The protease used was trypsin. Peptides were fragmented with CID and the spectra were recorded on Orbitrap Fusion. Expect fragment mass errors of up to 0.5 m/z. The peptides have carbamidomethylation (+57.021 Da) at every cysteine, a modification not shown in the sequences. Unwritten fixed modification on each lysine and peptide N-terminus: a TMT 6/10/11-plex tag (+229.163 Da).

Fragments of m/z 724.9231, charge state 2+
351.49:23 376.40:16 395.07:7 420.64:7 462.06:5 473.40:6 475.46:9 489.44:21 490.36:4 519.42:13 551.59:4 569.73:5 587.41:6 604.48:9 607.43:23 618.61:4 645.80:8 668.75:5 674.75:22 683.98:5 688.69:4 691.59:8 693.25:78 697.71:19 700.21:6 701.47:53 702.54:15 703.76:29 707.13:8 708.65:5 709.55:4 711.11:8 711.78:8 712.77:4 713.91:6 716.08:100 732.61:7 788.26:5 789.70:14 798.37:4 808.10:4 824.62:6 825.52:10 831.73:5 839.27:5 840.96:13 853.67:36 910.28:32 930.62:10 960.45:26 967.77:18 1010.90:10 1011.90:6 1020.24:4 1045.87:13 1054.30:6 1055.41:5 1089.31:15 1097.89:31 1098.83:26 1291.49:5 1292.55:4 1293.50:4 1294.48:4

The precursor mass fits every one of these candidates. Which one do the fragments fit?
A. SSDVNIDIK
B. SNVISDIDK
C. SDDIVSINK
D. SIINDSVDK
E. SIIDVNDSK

Answer: A

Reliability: confident
Assigned peaks:
376.40 → y1 or a2
489.44 → y2
490.36 → y2 isotope
519.42 → b3
587.41 → y3-NH3
604.48 → y3
618.61 → b4
716.08 → prec-H2O^2+
732.61 → b5
831.73 → y5
930.62 → y6
960.45 → b7
1045.87 → y7